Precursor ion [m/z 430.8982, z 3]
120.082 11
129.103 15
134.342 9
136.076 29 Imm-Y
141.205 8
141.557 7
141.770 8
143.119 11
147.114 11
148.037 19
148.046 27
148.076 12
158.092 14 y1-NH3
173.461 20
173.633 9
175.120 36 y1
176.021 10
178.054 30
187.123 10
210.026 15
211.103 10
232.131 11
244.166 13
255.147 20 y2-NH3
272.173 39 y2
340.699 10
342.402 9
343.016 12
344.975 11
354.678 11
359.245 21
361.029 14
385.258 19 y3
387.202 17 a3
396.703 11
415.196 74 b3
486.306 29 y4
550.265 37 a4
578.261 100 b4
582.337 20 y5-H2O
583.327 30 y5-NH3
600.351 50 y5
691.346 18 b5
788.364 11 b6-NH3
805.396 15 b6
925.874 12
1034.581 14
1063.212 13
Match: REEYINTLPR
Estimated confidence: very strong
Modifications: none; Mass error: -0.0 ppm; Matched intensity: 58%; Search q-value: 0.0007; Observed mass: 1289.673 Da; Residues whose order the peaks leave open: R1-E3

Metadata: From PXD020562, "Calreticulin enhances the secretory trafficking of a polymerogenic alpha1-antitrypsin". This one is from Homo sapiens. Recorded for this sample: strain: Huh7.5; material: hepatoma cells; treatment: transfected with eYFP-ATZ; extract: GFP-Trap pull-down of eYFP-ATZ. Proteolytic enzyme: trypsin. The peptide ions were fragmented by HCD.